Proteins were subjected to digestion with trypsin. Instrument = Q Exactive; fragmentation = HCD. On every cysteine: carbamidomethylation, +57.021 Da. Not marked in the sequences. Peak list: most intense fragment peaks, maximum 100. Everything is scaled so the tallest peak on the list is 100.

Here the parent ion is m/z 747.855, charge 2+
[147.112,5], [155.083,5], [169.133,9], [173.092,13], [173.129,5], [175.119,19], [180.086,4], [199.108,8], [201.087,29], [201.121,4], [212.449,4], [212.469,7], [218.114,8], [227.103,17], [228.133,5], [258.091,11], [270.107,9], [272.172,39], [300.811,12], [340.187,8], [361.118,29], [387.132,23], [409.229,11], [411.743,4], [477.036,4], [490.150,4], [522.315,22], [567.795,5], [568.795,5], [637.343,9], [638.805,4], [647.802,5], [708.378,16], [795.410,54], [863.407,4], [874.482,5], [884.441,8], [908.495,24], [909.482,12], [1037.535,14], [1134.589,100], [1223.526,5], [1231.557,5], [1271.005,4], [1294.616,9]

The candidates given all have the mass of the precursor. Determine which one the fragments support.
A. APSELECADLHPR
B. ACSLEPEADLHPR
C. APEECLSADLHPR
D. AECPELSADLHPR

AECPELSADLHPR, listed as D. Matched b and y ion counts: 7 for A, 7 for B, 9 for C and 15 for D.

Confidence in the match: near certain
Annotation: y10 1134.589; y7 795.410; y2 272.172; b3 361.118; b2 201.087; y8 908.495; int(ECP) 387.132; y4 522.315; y1 175.119; int(PE) 227.103; y6 708.378; y9 1037.535; a2 173.092; y3 409.229; int(CP) 258.091; y5 637.343; y11 1294.616; int(PEL) 340.187; int(PE-CO) 199.108; int(LS-CO) 173.129; b11 1223.526; y10^2 567.795; int(LS) 201.121; y11-H2O^2 638.805